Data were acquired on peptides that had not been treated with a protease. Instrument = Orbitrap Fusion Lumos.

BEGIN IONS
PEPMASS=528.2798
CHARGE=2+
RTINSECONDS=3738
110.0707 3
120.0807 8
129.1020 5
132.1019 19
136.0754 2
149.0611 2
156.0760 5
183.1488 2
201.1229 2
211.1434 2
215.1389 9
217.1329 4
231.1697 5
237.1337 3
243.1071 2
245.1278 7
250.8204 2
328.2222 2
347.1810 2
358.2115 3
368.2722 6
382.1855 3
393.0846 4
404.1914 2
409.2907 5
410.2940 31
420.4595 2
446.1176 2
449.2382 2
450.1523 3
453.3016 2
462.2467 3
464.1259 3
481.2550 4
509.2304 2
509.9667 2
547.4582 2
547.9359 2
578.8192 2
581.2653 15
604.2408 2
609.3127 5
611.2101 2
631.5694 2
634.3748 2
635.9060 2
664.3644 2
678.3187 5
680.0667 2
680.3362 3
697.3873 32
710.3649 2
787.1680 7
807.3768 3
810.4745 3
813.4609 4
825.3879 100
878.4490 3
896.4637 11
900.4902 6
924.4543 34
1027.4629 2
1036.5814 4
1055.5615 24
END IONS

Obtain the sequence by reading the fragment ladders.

Since the precursor at m/z 528.2798 has charge 2+, its neutral mass is 1054.545 Da.

b series from the N-terminal end, starting value H+ (1.007):
b2 245.1278: +244.1205 = possibly F + P, or L/I + M (order not shown)
b3 382.1855: +137.0577 = H
b4 481.2550: +99.0695 = V
b5 609.3127: +128.0577 = Q
b6 710.3649: +101.0522 = T
b7 825.3879: +115.0230 = D
b8 924.4543: +99.0664 = V
Step from the final b ion to the whole peptide (MH+ - H2O): 113.09 = L/I

Putting the steps together: [244.1205 Da]HVQTDVL. This is not a full sequence. Each L may be isoleucine.

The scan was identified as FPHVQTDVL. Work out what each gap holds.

244.1205 Da is FP, whose residues add up to 244.121.
The peptide's calculated mass is 1054.545 Da.

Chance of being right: 0.99
Peak assignments: 132.1019 = y1 | 231.1697 = y2 | 245.1278 = b2 | 382.1855 = b3 | 481.2550 = b4 | 609.3127 = b5 | 710.3649 = b6 | 825.3879 = b7 | 924.4543 = b8 | 807.3768 = b7-18 | 404.1914 = b7-18^2 | 217.1329 = a2 | 896.4637 = a8 | 237.1337 = internal HV | 462.2467 = internal PHVQ | 678.3187 = internal PHVQTD | 110.0707 = imm H | 120.0807 = imm F